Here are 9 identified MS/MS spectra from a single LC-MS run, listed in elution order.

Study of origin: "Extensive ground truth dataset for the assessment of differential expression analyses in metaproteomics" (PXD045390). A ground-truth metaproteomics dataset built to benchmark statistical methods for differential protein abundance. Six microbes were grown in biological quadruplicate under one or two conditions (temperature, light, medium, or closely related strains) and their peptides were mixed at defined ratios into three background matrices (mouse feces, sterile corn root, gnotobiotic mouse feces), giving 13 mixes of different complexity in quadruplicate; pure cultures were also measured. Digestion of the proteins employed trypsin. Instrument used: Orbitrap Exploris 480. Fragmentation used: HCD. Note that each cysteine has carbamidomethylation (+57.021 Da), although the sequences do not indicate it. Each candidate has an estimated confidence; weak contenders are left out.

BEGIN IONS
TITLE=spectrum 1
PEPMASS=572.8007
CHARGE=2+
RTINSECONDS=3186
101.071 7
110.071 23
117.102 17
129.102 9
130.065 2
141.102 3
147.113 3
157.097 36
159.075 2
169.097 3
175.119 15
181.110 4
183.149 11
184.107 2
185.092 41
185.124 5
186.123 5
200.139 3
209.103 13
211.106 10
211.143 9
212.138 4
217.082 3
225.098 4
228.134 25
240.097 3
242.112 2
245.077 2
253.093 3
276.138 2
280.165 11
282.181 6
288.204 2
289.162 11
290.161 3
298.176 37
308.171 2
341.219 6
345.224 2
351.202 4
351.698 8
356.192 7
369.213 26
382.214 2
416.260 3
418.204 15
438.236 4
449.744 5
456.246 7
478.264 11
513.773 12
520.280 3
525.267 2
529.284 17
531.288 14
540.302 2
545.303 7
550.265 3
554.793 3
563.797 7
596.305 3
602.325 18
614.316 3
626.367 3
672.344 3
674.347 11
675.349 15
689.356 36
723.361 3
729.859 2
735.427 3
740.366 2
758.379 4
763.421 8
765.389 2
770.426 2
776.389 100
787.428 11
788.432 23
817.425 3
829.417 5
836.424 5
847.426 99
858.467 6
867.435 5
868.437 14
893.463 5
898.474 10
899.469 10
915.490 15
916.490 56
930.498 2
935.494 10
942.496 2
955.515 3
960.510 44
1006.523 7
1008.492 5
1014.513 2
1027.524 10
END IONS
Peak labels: 175.119 y1 +R; 289.162 y3 +GG; 418.204 y4 +E; 531.288 y5 +I; 602.325 y6 +A; 689.356 y7 +S; 776.389 y8 +S; 847.426 y9 +A; 960.510 y10 +L; 529.284 y11(2+) +P; 185.092 b2 +SP; 298.176 b3 +L; 369.213 b4 +A; 456.246 b5 +S; 614.316 b7 +SA; 758.379 y8-H2O; 829.417 y9-H2O; 942.496 y10-H2O; 520.280 y11-H2O(2+); 280.165 b3-H2O; 351.202 b4-H2O; 438.236 b5-H2O; 525.267 b6-H2O; 596.305 b7-H2O; 157.097 a2; 341.219 a4; 563.797 precursor-H2O(2+); 159.075 int. AS; 183.149 int. PL-CO; 211.143 int. PL; 282.181 int. PLA
Possible identities:
* SPLASSAIEGGR	confident
Intensity explained: 55%
Bonds covered: 10 of 11
Observed mass: 1143.587 Da
Likely interfering peptide: VQQLEEQLR (2+), giving 228.134 b2; 288.204 y2; 356.192 b3; 416.260 y3; 545.303 y4; 674.347 y5; 787.428 y6; 915.490 y7

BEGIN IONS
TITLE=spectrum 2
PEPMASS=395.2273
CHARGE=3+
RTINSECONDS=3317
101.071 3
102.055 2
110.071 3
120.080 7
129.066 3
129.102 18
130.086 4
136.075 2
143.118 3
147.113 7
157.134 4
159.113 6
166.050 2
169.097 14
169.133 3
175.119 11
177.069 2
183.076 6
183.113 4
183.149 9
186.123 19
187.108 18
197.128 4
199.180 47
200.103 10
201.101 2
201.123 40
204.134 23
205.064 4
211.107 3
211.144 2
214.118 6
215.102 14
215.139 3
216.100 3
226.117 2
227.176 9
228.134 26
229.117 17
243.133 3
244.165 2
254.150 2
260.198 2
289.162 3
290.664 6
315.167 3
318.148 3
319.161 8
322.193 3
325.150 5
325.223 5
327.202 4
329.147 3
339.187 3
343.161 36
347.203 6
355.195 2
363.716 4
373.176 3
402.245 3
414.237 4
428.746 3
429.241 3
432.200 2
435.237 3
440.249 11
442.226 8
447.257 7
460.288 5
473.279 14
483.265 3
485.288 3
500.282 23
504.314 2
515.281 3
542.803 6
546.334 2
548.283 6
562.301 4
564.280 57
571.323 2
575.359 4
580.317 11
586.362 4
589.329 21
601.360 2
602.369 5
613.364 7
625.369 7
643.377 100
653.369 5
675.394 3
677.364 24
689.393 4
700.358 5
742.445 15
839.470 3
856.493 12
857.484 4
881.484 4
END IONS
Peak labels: 147.113 y1 +K; 204.134 y2 +G; 319.161 y3 +D; 447.257 y4 +K; 643.377 y6 +PV; 322.193 y6(2+); 742.445 y7 +V; 856.493 y8 +N; 428.746 y8(2+); 485.288 y9(2+) +L; 542.803 y10(2+) +D; 215.102 b2 +VD; 442.226 b4 +LN; 129.102 y1-H2O; 130.086 y1-NH3; 186.123 y2-H2O; 429.241 y4-H2O; 625.369 y6-H2O; 839.470 y8-NH3; 187.108 a2; 414.237 a4; 325.223 int. PVK; 327.202 int. LNV; 343.161 int. DLN; 440.249 int. PVKD
Possible identities:
* VDLNVPVKDGK	confident
Intensity explained: 38%
Bonds covered: 9 of 10
Observed mass: 1182.660 Da

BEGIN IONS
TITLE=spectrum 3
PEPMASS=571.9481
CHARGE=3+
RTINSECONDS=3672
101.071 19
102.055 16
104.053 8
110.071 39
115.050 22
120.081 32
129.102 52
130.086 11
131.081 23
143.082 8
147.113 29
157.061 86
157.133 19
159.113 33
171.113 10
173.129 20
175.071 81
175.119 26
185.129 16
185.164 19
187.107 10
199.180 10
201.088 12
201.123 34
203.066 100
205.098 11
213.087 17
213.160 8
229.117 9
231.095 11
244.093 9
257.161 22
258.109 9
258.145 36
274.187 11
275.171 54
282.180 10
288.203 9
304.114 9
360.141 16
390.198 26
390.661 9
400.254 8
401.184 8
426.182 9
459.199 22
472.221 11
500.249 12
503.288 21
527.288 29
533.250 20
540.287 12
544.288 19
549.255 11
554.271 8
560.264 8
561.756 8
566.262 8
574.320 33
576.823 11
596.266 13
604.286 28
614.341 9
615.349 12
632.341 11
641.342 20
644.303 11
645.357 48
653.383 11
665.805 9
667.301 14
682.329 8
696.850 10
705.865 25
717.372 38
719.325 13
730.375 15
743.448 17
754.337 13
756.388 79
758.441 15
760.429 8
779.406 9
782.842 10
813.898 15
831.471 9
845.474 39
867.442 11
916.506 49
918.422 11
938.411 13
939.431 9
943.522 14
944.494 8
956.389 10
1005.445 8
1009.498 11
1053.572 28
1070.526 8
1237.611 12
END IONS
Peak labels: 147.113 y1 +K; 275.171 y2 +Q; 390.198 y3 +D; 574.320 y5 +AI; 645.357 y6 +A; 758.441 y7 +I; 845.474 y8 +S; 916.506 y9 +A; 1053.572 y10 +H; 527.288 y10(2+); 576.823 y11(2+) +V; 641.342 y12(2+) +E; 705.865 y13(2+) +E; 756.388 y14(2+) +T; 813.898 y15(2+) +D; 203.066 b2 +SD; 304.114 b3 +T; 956.389 b9; 129.102 y1-H2O; 130.086 y1-NH3; 257.161 y2-H2O; 258.145 y2-NH3; 632.341 y12-H2O(2+); 390.661 b7-H2O(2+); 426.182 b8-H2O(2+); 561.756 b11-H2O(2+); 175.071 a2; 143.082 int. AA; 157.133 int. IA-CO; 173.129 int. SI-CO; 185.129 int. IA; 201.123 int. SI; 213.087 int. TE-H2O; 229.117 int. EV; 231.095 int. TE; 244.093 int. DQ; 360.141 int. TEE; 101.071 Imm-Q; 102.055 Imm-E; 110.071 Imm-H
Possible identities:
* SDTEEVHASIAAIDQK	confident
Intensity explained: 55%
Bonds covered: 14 of 15
Observed mass: 1712.822 Da

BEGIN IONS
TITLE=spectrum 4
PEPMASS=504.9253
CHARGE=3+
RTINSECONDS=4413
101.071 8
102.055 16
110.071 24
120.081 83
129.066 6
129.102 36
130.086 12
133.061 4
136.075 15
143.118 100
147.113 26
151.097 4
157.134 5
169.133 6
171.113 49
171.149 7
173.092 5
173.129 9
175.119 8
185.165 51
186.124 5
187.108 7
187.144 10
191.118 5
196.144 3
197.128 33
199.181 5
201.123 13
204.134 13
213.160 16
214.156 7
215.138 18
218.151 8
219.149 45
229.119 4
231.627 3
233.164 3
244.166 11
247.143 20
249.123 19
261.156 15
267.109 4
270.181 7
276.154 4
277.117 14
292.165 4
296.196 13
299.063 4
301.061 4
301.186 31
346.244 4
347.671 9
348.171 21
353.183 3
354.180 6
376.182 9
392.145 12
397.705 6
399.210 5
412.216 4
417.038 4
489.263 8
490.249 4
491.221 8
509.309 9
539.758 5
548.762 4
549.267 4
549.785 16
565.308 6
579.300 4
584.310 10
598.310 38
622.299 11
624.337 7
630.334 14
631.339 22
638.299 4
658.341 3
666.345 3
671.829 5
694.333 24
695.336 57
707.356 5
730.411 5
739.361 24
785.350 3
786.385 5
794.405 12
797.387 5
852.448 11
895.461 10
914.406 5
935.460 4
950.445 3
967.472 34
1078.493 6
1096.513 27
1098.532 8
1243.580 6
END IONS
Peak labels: 147.113 y1 +K; 218.151 y2 +A; 346.244 y3 +K; 509.309 y4 +Y; 624.337 y5 +D; 739.361 y6 +D; 852.448 y7 +I; 967.472 y8 +D; 1096.513 y9 +E; 548.762 y9(2+); 1243.580 y10 +F; 622.299 y10(2+); 671.829 y11(2+) +V; 171.113 b2 +AV; 270.181 b3 +V; 129.102 y1-H2O; 130.086 y1-NH3; 201.123 y2-NH3; 950.445 y8-NH3; 1078.493 y9-H2O; 539.758 y9-H2O(2+); 143.118 a2; 392.145 int. FED; 102.055 Imm-E; 120.081 Imm-F; 136.075 Imm-Y; 549.267 y9(2+) 13C
Possible identities:
* AVVFEDIDDYKAK	confident
Intensity explained: 40%
Bonds covered: 11 of 12
Observed mass: 1511.754 Da

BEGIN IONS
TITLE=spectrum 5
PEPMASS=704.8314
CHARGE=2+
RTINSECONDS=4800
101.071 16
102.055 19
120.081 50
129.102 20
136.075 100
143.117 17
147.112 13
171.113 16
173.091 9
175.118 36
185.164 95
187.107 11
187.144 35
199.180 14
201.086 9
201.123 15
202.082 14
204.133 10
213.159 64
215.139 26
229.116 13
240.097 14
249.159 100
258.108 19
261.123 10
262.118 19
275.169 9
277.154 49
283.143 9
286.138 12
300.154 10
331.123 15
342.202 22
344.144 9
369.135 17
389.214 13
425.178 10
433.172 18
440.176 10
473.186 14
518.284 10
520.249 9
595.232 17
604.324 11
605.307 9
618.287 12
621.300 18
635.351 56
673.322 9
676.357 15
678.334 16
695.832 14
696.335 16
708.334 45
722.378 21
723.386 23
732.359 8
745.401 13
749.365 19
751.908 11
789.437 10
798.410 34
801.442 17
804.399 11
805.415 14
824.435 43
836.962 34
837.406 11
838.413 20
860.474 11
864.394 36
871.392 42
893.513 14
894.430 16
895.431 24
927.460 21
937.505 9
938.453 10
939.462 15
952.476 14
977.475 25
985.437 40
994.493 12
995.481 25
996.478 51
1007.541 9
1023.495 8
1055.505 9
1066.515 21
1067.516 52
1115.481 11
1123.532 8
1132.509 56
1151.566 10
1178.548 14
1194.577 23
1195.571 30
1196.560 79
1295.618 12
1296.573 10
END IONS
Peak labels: 147.112 y1 +K; 204.133 y2 +G; 275.169 y3 +A; 389.214 y4 +N; 520.249 y5 +M; 621.300 y6 +T; 708.334 y7 +S; 871.392 y8 +Y; 985.437 y9 +N; 1132.509 y10 +F; 277.154 b2 +LY; 129.102 y1-H2O; 187.107 y2-NH3; 1115.481 y10-NH3; 249.159 a2; 695.832 precursor-H2O(2+); 425.178 int. YFN; 120.081 Imm-F; 136.075 Imm-Y; 696.335 precursor-H2O(2+) 13C
Possible identities:
* LYFNYSTMNAGK	confident
Intensity explained: 28%
Bonds covered: 10 of 11
Observed mass: 1407.648 Da
Likely interfering peptide: IVEAGTDGFTLER (2+), giving 175.118 y1; 213.159 b2; 342.202 b3; 722.378 y6; 837.406 y7; 938.453 y8; 995.481 y9; 1066.515 y10

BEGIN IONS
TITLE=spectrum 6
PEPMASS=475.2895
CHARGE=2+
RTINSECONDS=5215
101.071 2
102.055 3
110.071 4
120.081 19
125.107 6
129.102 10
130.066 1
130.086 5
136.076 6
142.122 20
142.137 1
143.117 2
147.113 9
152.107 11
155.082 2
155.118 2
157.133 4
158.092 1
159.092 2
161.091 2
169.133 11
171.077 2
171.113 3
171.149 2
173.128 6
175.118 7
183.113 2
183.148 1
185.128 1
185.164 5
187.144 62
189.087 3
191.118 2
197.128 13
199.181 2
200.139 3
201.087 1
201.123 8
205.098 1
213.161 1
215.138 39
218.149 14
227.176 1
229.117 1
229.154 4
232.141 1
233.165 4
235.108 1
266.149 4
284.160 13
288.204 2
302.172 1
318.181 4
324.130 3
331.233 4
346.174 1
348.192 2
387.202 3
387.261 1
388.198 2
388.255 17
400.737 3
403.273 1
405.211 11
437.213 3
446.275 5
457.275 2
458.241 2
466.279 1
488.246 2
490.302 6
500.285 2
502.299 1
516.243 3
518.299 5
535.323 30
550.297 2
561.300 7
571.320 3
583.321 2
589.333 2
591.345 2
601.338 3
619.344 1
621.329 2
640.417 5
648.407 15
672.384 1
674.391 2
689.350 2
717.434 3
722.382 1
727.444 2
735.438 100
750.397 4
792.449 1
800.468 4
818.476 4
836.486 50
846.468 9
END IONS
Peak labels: 147.113 y1 +K; 218.149 y2 +A; 331.233 y3 +I; 388.255 y4 +G; 535.323 y5 +F; 648.407 y6 +L; 735.438 y7 +S; 836.486 y8 +T; 215.138 b2 +LT; 302.172 b3 +S; 619.344 b6 +LFG; 129.102 y1-H2O; 130.086 y1-NH3; 200.139 y2-H2O; 201.123 y2-NH3; 518.299 y5-NH3; 717.434 y7-H2O; 818.476 y8-H2O; 197.128 b2-H2O; 284.160 b3-H2O; 601.338 b6-H2O; 187.144 a2; 591.345 a6; 466.279 precursor-H2O(2+); 143.117 int. GI-CO; 157.133 int. IA-CO; 161.091 int. TS-CO; 171.077 int. TS-H2O; 171.113 int. GI; 185.128 int. IA; 189.087 int. TS; 205.098 int. FG; 318.181 int. LFG; 348.192 int. SLF; 405.211 int. SLFG; 120.081 Imm-F
Possible identities:
* LTSLFGIAK	confident
Intensity explained: 69%
Bonds covered: 8 of 8
Observed mass: 948.564 Da

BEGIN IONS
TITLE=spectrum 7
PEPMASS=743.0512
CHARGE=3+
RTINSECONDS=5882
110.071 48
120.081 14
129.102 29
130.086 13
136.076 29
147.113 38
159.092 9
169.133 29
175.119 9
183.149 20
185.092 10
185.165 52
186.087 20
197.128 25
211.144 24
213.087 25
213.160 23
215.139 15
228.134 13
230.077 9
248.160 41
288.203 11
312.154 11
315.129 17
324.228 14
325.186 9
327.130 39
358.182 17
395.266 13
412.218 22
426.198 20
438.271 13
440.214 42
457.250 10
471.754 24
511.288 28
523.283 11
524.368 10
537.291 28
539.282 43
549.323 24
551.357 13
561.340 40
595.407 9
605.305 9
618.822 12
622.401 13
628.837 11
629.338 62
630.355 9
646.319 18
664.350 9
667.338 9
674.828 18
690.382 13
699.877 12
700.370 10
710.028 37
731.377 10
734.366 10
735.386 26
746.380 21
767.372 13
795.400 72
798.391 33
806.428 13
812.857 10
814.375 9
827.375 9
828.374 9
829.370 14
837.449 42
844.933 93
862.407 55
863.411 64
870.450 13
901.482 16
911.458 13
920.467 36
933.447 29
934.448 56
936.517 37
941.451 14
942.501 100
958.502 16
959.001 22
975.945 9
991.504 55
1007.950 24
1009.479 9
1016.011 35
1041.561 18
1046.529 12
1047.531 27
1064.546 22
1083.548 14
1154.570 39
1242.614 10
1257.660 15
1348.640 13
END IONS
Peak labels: 147.113 y1 +K; 248.160 y2 +T; 549.323 y5 +TSI; 664.350 y6 +D; 735.386 y7 +A; 806.428 y8 +A; 920.467 y9 +N; 991.504 y10 +A; 1154.570 y11 +Y; 646.319 y12(2+) +H; 1348.640 y13 +G; 674.828 y13(2+); 731.377 y14(2+) +I; 795.400 y16(2+) +GA; 844.933 y17(2+) +V; 901.482 y18(2+) +I; 958.502 y19(2+) +N; 1016.011 y20(2+) +D; 1064.546 y21(2+) +P; 710.028 y21(3+); 197.128 b2 +VP; 312.154 b3 +D; 426.198 b4 +N; 539.282 b5 +I; 936.517 b10; 537.291 b11(2+) +H; 618.822 b12(2+) +Y; 129.102 y1-H2O; 130.086 y1-NH3; 169.133 a2; 511.288 a5; 327.130 int. PDN; 440.214 int. PDNI; 110.071 Imm-H; 136.076 Imm-Y; 959.001 y19(2+) 13C
Possible identities:
* VPDNIVGAIGHYANAADTSITK	confident
Intensity explained: 46%
Bonds covered: 18 of 21
Observed mass: 2226.132 Da
Likely interfering peptide: GGLPLLAPM[Oxidation]SEVAGR (2+), giving 175.119 y1; 228.134 b3; 325.186 b4; 438.271 b5; 551.357 b6; 862.407 y8; 933.447 y9; 1046.529 y10

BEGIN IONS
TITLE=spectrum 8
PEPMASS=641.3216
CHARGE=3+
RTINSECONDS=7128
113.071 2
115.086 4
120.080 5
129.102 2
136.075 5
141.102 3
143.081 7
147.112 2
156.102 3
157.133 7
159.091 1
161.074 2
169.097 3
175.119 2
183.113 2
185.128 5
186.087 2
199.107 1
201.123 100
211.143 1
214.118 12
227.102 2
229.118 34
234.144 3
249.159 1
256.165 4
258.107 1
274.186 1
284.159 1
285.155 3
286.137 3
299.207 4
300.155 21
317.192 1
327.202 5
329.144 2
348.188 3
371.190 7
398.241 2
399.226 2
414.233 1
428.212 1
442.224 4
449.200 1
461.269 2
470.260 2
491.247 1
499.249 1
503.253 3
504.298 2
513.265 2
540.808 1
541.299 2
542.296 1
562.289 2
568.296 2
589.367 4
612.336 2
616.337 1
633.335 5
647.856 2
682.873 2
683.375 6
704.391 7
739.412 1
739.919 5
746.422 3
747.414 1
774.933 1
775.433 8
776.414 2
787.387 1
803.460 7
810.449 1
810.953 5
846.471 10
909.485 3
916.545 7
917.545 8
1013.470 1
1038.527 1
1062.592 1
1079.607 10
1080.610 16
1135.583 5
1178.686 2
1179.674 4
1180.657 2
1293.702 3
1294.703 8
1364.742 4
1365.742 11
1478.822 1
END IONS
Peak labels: 175.119 y1 +R; 274.186 y2 +V; 504.298 y4 +MV; 633.335 y5 +E; 746.422 y6 +I; 909.485 y7 +Y; 1038.527 y8 +E; 1135.583 y9 +P; 568.296 y9(2+); 787.387 b9; 1013.470 b11 +PE; 161.074 a2; 136.075 Imm-Y
Possible identities:
* GMGSAVGQVPEYIEMVVR	probable
Intensity explained: 7%
Bonds covered: 8 of 17
Observed mass: 1920.943 Da
Likely interfering peptide: DIAAAIADVYLVDKLNSK (3+), giving 147.112 y1; 229.118 b2; 234.144 y2; 300.155 b3; 348.188 y3; 371.190 b4; 461.269 y4; 589.367 y5; 704.391 y6; 803.460 y7; 916.545 y8; 1079.607 y9; 1293.702 y11; 1364.742 y12

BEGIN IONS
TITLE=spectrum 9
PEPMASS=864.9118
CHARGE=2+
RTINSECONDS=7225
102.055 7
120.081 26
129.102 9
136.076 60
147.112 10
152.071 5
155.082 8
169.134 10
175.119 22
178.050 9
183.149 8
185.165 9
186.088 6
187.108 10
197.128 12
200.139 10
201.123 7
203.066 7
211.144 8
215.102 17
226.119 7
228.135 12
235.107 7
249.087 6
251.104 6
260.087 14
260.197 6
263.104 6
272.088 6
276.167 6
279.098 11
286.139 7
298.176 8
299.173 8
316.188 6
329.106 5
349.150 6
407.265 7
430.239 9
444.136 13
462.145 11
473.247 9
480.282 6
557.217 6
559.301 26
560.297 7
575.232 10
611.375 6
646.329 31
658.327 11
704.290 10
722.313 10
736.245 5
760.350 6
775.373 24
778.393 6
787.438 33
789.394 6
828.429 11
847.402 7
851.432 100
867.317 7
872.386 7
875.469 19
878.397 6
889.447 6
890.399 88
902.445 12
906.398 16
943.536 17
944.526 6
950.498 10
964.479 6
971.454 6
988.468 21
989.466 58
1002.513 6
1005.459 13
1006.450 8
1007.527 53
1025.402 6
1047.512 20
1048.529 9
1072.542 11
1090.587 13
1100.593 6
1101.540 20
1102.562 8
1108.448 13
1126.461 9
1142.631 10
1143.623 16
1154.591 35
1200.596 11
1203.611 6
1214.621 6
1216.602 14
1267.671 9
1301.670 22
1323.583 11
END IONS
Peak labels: 147.112 y1 +K; 260.197 y2 +L; 407.265 y3 +F; 851.432 y7; 950.498 y8 +V; 1007.527 y9 +G; 1154.591 y10 +F; 1267.671 y11 +L; 203.066 b2 +DS; 462.145 b5 +SGD; 575.232 b6 +L; 878.397 b9 +FGV; 129.102 y1-H2O; 787.438 y7-CH4SO; 1090.587 y10-CH4SO; 272.088 b3-H2O; 329.106 b4-H2O; 444.136 b5-H2O; 557.217 b6-H2O; 704.290 b7-H2O; 260.087 int. SGD; 286.139 int. GDL; 102.055 Imm-E; 120.081 Imm-F
Possible identities:
* DSSGDLFGVPM[Oxidation]EAFLK	confident
Intensity explained: 30%
Bonds covered: 9 of 15
Observed mass: 1727.809 Da